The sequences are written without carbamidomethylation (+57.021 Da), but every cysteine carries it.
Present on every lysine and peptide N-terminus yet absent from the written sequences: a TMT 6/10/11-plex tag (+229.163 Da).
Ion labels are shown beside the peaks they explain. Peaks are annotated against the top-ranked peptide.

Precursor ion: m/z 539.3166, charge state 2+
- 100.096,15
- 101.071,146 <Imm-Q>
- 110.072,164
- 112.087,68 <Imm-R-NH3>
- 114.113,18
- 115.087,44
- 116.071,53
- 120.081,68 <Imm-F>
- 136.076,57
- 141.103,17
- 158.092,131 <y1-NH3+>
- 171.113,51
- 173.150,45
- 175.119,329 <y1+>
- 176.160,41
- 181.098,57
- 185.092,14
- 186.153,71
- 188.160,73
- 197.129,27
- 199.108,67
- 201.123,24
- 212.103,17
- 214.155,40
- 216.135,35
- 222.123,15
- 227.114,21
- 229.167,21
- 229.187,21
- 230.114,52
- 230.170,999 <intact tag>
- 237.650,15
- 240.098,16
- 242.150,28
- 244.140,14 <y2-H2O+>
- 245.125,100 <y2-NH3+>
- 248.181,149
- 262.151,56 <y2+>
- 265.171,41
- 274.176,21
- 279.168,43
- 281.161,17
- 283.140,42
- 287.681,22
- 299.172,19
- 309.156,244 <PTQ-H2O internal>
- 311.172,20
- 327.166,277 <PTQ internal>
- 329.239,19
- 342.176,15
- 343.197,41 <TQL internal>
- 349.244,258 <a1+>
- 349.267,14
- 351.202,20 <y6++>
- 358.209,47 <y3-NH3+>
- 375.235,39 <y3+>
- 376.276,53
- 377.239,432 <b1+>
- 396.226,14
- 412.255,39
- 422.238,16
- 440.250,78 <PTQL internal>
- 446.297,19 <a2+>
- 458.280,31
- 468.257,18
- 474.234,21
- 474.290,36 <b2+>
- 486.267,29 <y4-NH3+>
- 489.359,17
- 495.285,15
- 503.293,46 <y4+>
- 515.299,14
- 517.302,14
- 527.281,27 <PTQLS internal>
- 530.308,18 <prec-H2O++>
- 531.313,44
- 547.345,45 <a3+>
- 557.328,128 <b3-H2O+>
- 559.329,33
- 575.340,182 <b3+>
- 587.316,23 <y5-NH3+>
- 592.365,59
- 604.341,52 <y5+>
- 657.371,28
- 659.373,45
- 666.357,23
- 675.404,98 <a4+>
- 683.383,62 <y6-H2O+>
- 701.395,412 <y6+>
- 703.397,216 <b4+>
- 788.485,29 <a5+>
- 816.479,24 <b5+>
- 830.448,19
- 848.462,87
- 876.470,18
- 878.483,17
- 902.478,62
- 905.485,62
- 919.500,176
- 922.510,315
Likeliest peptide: FPTQLSR
Est. probability: 99%
Chemical formula: C46[13C]4H81N12[15N]O13
Calculated monoisotopic mass: 1076.6181 Da
Mass error: +0.5 ppm
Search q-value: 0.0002
Protein: WD40 repeat-containing protein SMU1 (SMU1, Q2TAY7)
Protein positions: 201-207
Observed mass: 1076.619 Da
Order not fixed by the main ion series: none

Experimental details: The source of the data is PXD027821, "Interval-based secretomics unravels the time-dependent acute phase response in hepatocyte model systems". The sample material stems from Homo sapiens. Digest: trypsin. The peptides were measured on Q Exactive.